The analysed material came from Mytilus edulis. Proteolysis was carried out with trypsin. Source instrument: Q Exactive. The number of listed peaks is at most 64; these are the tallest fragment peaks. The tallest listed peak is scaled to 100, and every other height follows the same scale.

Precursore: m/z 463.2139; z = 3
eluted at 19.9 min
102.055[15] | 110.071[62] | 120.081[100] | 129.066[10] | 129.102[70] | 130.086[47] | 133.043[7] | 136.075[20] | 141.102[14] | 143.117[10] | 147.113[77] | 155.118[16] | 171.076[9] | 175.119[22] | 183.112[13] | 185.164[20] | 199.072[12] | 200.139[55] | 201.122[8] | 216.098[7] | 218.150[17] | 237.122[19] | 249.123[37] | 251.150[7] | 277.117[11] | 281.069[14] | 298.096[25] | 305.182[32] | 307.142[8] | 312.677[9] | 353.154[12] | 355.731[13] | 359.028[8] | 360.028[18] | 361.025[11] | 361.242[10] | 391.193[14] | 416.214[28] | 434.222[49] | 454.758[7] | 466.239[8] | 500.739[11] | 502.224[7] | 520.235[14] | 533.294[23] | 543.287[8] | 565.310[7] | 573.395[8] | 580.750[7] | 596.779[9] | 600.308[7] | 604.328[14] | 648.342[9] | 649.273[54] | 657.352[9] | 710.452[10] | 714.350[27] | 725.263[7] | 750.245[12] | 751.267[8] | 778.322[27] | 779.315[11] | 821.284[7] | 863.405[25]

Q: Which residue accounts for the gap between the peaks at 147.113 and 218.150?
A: Peak-to-peak difference 71.037; matches alanine (A), residue mass 71.037.

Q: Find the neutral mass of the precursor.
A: From (m/z − 1.00728) × 3 we get 1386.620 Da.

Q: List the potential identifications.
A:
1) NIC[Carbamidomethyl]HGSDAVESAK (high)

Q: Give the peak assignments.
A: 102.055 Imm-E, 110.071 Imm-H, 129.102 y(1)-H2O, 130.086 y(1)-NH3, 133.043 Imm-C(cam), 147.113 y(1), 200.139 a(2), 201.122 y(2)-NH3, 218.150 y(2), 305.182 y(3), 416.214 y(4)-H2O, 434.222 y(4), 500.739 y(10)²⁺, 533.294 y(5), 580.750 y(11)²⁺, 604.328 y(6), 863.405 y(9)

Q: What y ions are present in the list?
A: y1, y2, y3, y4, y5, y6, y9, y10 and y11.

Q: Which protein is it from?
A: Nucleoside diphosphate kinase (MEDL_55757, A0A8S3ULS9), residues 117 to 129.